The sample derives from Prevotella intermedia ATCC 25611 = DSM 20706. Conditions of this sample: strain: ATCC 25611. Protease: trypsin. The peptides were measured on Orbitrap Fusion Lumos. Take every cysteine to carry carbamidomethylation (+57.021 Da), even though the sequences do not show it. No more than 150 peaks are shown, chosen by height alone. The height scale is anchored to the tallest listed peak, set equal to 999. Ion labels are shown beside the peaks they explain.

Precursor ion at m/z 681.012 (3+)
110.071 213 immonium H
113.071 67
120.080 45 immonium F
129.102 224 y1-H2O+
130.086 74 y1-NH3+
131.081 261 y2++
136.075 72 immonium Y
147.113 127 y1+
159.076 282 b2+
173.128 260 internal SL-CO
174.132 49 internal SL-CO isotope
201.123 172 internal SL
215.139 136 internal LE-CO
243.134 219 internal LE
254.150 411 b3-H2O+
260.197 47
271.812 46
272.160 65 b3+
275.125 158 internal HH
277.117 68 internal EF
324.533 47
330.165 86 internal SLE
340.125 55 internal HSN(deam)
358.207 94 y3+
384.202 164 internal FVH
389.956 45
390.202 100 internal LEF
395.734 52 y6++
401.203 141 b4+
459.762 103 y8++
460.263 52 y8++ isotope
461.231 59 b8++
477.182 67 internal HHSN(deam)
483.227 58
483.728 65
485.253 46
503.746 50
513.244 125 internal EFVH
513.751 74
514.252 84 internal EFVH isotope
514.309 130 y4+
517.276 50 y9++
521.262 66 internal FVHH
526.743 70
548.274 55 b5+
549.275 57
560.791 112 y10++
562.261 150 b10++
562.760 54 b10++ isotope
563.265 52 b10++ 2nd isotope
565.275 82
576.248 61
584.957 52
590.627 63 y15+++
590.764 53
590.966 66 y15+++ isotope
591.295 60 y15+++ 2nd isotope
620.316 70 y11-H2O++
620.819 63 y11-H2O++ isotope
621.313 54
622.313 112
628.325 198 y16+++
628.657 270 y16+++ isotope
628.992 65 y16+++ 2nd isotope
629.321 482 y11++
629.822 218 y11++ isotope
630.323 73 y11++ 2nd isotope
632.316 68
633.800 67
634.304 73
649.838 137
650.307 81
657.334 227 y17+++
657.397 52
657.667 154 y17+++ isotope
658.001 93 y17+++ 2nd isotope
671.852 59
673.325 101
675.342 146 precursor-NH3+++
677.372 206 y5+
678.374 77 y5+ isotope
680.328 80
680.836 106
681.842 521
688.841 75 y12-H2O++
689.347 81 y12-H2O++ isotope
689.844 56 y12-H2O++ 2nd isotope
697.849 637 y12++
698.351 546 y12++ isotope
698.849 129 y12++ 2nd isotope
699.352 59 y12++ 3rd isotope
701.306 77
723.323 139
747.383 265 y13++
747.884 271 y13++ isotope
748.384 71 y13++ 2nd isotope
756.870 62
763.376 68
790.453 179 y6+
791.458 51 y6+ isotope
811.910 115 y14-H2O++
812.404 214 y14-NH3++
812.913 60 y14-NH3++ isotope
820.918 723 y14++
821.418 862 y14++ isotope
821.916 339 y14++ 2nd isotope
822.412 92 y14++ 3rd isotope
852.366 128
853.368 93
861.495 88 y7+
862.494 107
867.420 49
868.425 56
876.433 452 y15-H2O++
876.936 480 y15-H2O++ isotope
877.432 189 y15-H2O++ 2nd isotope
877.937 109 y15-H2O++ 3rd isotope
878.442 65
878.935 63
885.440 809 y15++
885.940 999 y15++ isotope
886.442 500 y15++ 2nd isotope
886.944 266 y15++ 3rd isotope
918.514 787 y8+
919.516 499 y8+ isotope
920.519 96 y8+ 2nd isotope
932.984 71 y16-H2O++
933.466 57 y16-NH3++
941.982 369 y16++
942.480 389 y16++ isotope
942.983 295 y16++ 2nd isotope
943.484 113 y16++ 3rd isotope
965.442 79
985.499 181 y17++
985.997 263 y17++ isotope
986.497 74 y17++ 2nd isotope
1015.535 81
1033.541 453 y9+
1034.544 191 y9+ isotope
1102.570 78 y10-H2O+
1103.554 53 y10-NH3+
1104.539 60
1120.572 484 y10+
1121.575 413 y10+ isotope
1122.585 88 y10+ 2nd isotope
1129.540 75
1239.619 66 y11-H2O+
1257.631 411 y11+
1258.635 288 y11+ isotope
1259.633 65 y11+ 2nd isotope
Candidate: ASLEFVHHSN(deam)GALYRPNK 50%; ASIEFVHHSN(deam)GALYRPNK 50%
The I/L forms fit the peaks equally well.
Neutral mass: 2040.014 Da